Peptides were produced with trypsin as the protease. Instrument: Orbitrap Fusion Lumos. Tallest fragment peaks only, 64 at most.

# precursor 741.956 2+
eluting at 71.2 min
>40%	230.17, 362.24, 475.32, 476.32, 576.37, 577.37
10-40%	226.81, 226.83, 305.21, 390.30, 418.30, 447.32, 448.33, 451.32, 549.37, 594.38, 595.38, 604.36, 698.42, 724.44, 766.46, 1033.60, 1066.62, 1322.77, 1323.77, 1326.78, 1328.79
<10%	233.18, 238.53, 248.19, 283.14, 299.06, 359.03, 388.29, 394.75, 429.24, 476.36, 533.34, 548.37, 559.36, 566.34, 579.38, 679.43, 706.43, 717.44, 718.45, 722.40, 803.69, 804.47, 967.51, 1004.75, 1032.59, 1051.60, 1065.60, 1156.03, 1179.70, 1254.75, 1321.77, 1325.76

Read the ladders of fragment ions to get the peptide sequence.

The precursor appears at m/z 741.956 with charge 2+; its neutral mass is 1481.897 Da.

y-ion ladder, read starting at the C-terminus, from H2O plus a proton (19.018):
y1 451.32: +432.30 = K(+304.21)
y2 566.34: +115.02 = D
y3 679.43: +113.09 = L/I
y4 766.46: +87.03 = S
y? 1065.60: +299.14 = a gap, not read here
Between the last y ion and the whole peptide (MH+): 417.30 = L/I with the terminal +304.21

b ions, from the N-terminus, starting at a proton (1.007):
b1 418.30: +417.29 = L/I with the terminal +304.21
b2 475.32: +57.02 = G
b3 604.36: +129.04 = E
b4 717.44: +113.08 = L/I
b5 804.47: +87.03 = S
b7 1032.59: +228.12 = a gap consistent with D + L/I, or E + V
Gap from the last b ion to MH+ - H2O: 432.30 = K(+304.21)

(tmtpro)-LGEISLDK(tmtpro) matches; calculated mass 1481.895 Da. These steps cannot tell L from I.

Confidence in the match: 0.99
Assignments: [(305.21, "tag ion"), (390.30, "a1"), (418.30, "b1"), (447.32, "a2"), (451.32, "y1"), (475.32, "b2"), (566.34, "y2"), (576.37, "a3"), (604.36, "b3"), (679.43, "y3"), (717.44, "b4"), (766.46, "y4"), (804.47, "b5"), (1032.59, "b7"), (1065.60, "y7")]